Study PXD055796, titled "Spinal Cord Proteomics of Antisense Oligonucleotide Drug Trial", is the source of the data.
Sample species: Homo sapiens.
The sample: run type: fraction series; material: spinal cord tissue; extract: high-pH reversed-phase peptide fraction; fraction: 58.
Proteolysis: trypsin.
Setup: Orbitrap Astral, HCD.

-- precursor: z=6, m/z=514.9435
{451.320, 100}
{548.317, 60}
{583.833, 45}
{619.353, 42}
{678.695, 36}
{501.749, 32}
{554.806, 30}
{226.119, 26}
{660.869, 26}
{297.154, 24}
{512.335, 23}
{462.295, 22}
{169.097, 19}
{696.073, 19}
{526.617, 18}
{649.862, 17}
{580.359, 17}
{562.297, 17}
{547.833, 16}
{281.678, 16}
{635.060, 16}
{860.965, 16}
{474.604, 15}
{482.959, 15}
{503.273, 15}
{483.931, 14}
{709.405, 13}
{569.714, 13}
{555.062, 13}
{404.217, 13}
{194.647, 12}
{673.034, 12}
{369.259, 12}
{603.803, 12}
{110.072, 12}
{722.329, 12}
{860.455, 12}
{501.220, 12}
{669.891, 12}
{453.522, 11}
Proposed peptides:
  [TMTpro]-K[TMTpro]GEGDAATEQAAPQAPASSEEK[TMTpro] (prob. 90%)
Mods: a TMTpro tag on the N-terminus, a TMTpro tag on K1 and a TMTpro tag on K22
Calculated mass: 3083.6193 Da
Share of listed intensity explained: 53%
Source protein: Neuromodulin (GAP43, P17677)
Protein positions: 113-134
Taxon: Homo sapiens
Measured neutral mass: 3083.617 Da
Order taken from the database: G2-E3, G4-D5, E9-S19
Annotation: 451.320 = y1+, 580.359 = y2+, 709.405 = y3+, 369.259 = b1++, 462.295 = b3++, 548.317 = b5++, 583.833 = b6++, 619.353 = b7++, 669.891 = b8++, 281.678 = y2-H2O++, 660.869 = b8-H2O++, 860.455 = b12-H2O++, 860.965 = b12-NH3++, 169.097 = internal AP, 226.119 = internal PQ, 297.154 = internal APQ